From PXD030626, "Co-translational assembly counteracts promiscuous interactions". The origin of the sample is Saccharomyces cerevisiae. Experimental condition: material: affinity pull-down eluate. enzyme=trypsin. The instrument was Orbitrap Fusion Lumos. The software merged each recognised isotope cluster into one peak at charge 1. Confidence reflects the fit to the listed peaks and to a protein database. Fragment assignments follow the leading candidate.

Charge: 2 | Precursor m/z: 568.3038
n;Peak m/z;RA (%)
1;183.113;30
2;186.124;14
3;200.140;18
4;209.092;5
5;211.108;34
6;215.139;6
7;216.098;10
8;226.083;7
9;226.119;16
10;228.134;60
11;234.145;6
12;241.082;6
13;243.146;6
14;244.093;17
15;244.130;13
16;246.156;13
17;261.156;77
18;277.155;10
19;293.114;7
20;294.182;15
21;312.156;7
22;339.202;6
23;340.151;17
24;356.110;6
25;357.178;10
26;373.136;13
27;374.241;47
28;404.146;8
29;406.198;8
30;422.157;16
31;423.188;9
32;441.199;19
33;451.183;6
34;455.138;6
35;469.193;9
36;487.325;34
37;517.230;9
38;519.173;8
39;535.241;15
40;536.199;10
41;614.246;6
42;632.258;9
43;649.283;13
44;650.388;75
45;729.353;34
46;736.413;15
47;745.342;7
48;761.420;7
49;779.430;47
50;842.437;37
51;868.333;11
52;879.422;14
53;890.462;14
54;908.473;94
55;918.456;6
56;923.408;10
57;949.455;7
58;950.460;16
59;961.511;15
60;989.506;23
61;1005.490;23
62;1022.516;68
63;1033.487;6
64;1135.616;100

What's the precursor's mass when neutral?
(m/z − 1.00728) × 2 = 1134.593 Da.

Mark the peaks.
261.156 is y2 | 374.241 is y3 | 487.325 is y4 | 650.388 is y5 | 779.430 is y6 | 908.473 is y7 | 1022.516 is y8 | 228.134 is b2 | 357.178 is b3 | 649.283 is b5 | 243.146 is y2-H2O | 244.130 is y2-NH3 | 761.420 is y6-H2O | 890.462 is y7-H2O | 1005.490 is y8-NH3 | 211.108 is b2-NH3 | 340.151 is b3-NH3 | 469.193 is b4-NH3 | 632.258 is b5-NH3 | 745.342 is b6-NH3 | 200.140 is a2 | 216.098 is internal NE-CO | 226.083 is internal NE-H2O | 244.093 is internal NE | 277.155 is internal YL | 293.114 is internal EY | 373.136 is internal NEE | 404.146 is internal EEY-H2O | 406.198 is internal EYL | 422.157 is internal EEY | 535.241 is internal EEYL | 536.199 is internal NEEY

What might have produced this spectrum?
#1 LNEEYLINK	confident, 99%

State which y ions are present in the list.
y2, y3, y4, y5, y6, y7 and y8.

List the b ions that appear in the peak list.
b2, b3 and b5.